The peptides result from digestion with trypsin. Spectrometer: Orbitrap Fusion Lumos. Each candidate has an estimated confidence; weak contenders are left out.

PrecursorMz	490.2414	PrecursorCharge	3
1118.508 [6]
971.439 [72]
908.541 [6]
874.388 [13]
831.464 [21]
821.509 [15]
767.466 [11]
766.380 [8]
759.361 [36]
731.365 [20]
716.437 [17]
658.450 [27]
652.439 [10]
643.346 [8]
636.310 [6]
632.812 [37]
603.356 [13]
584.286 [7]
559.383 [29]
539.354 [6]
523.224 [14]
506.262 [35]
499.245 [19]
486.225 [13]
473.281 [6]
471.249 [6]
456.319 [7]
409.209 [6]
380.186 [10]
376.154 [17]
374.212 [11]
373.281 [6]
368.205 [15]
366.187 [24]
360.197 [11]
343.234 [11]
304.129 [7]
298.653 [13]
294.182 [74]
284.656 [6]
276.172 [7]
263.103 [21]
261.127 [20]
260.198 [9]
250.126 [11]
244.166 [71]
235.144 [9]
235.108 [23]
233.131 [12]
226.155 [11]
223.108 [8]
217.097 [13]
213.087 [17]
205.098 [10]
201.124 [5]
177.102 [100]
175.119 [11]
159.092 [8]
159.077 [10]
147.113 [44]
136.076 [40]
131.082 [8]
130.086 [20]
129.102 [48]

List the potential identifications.
GFPNRMPYPDFK - near certain, 99%

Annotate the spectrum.
y1 147.113, y2 294.182, y3 409.209, y4 506.262, y6 766.380, y9(2+) 584.286, y10(2+) 632.812, b2 205.098, y1-18 129.102, y1-17 130.086, y2-18 276.172, a2 177.102, int. PNR 368.205, int. YPD 376.154, int. PNRM 499.245, int. YPDF 523.224, int. PNRMPY 759.361, imm Y 136.076

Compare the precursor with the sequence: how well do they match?
m/z (calc) = 490.2396; error = +3.7 ppm.

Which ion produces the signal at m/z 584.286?
m/z 584.286 is labelled y9(2+), which refers to the last 9 residues (NRMPYPDFK), charge 2+.

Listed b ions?
b2.

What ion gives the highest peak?
m/z: 177.102 | Ion: a2 | Description: the first 2 residues (GF), charge 1+, minus CO